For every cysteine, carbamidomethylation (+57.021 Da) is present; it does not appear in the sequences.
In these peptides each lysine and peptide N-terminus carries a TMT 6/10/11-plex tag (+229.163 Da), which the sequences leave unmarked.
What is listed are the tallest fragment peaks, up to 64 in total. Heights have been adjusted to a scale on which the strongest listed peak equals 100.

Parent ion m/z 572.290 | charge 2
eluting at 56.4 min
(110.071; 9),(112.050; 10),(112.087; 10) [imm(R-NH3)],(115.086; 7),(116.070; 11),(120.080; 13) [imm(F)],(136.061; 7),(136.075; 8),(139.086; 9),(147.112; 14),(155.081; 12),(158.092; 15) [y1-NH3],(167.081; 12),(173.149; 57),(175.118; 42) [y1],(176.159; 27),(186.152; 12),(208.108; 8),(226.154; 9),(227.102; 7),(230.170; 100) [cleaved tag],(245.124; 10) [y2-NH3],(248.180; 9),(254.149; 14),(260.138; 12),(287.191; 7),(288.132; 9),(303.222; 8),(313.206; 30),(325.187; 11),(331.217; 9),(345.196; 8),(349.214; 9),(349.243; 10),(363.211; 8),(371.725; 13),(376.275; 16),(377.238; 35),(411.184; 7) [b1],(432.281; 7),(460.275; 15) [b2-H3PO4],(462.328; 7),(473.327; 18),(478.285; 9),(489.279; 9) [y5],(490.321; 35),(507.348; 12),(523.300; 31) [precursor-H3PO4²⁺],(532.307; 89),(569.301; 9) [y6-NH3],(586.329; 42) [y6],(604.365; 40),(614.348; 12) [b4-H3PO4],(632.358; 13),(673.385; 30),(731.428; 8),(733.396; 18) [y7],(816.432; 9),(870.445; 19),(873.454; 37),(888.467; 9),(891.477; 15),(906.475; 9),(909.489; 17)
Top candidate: T(ph)FPGVASR [99%]
Calculated mass: 1142.5688 Da | Matched intensity: 29% | Protein: Cell division cycle-associated protein 7 (CDCA7, Q9BWT1) | Location: 163-170 | Species: Homo sapiens | Neutral mass: 1142.565 Da

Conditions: The sample was obtained from Homo sapiens. Cleaved with trypsin. Run on Q Exactive.